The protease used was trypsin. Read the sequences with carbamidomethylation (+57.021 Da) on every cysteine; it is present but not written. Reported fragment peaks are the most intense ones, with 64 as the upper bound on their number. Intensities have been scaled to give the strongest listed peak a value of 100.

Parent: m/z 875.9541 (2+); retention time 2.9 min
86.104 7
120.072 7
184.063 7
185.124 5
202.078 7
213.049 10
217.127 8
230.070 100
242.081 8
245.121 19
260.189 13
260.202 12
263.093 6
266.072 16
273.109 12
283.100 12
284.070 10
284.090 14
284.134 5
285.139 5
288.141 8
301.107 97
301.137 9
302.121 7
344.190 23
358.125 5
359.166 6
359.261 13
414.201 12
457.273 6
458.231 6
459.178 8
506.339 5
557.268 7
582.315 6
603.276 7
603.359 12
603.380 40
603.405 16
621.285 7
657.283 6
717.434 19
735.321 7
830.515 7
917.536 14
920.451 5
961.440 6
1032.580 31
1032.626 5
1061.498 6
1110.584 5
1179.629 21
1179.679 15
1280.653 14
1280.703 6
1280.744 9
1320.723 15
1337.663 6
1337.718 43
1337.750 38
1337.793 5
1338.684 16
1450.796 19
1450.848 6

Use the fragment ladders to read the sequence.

Precursor (2+) at m/z 875.9541: neutral mass 1749.894 Da.

Series: y; read from: C-terminus; start: water plus a proton (19.018):
y2 260.202: +241.184 = tentatively K + L/I, order unknown
y3 359.261: +99.059 = V
y4 506.339: +147.078 = F
y5 603.380: +97.041 = P
y6 717.434: +114.054 = N
y7 830.515: +113.081 = L/I
y8 917.536: +87.021 = S
y9 1032.580: +115.044 = D
y10 1179.629: +147.049 = F
y12 1337.718: +158.089 = tentatively A + S, or G + T, order unknown
y13 1450.796: +113.078 = L/I
What remains between the final y ion and the whole peptide (MH+)? 300.10 = tentatively H + Y, or N + W, order unknown

The b series goes from the N-terminus, and its starting value is a proton (1.007):
b2 230.070: +229.063 = tentatively D + N, order unknown
b3 301.107: +71.037 = A
b4 414.201: +113.094 = L/I

These singly charged ions give only part of the sequence: {229.063}AL{158.089}FDSLNPFV{241.184}. I and L are not distinguished.

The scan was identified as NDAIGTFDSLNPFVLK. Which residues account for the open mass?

The gap of 229.063 is ND, calculated 229.070.
The gap of 158.089 is GT, calculated 158.069.
The gap of 241.184 is LK, calculated 241.179.
The peptide's calculated mass is 1749.894 Da.

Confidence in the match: 99%
Fragment assignments: 230.070 [b2]; 301.107 [b3]; 1337.718 [y12]; 603.380 [y5]; 1032.580 [y9]; 1179.629 [y10]; 1450.796 [y13]; 717.434 [y6]; 1320.723 [y12-NH3]; 917.536 [y8]; 284.090 [b3-NH3]; 359.261 [y3]; 283.100 [b3-H2O]; 273.109 [a3]; 414.201 [b4]; 260.202 [y2]; 213.049 [b2-NH3]; 830.515 [y7]; 202.078 [a2]; 1280.703 [y11]; 506.339 [y4]